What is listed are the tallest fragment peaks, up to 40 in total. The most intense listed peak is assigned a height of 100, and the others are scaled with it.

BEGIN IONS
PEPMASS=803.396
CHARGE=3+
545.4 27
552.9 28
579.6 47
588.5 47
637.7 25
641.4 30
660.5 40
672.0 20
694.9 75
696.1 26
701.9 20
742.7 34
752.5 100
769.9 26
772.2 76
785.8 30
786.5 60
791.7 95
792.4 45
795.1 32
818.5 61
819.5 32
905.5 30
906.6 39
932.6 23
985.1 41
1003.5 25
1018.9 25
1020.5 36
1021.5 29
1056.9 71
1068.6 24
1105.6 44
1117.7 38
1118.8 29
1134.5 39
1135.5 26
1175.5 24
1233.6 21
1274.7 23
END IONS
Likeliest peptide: TPEIYYHVTAVNDSGTDTAVVR
Confidence: 99%
Modified residues: none | Elemental formula: C105H162N28O37 | Calculated mass: 2407.1656 Da | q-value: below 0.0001 | Measured neutral mass: 2407.166 Da | Residues the ladder does not order: E3-V8, G15-T16, T18-A19
Fragment annotation:
752.5 b13 2+
694.9 b12 2+
818.5 y8
588.5 b10 2+
1105.6 y20 2+
660.5 y6
1134.5 y11
1117.7 b21 2+
1020.5 y10
819.5 y8 isotope
905.5 y9
1021.5 y10 isotope
552.9 b9 2+
545.4 y5
1135.5 y11 isotope
769.9 y21 3+
1018.9 b19 2+
637.7 b11 2+
1003.5 b8
1175.5 b10
932.6 b17 2+
1274.7 b11
1233.6 y12

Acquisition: The study covers Bathymodiolus thermophilus and Bathymodiolus azoricus. Sample details: material: gill tissue. The proteins had been digested by trypsin. The fragment scans are low resolution (about ±0.5 m/z).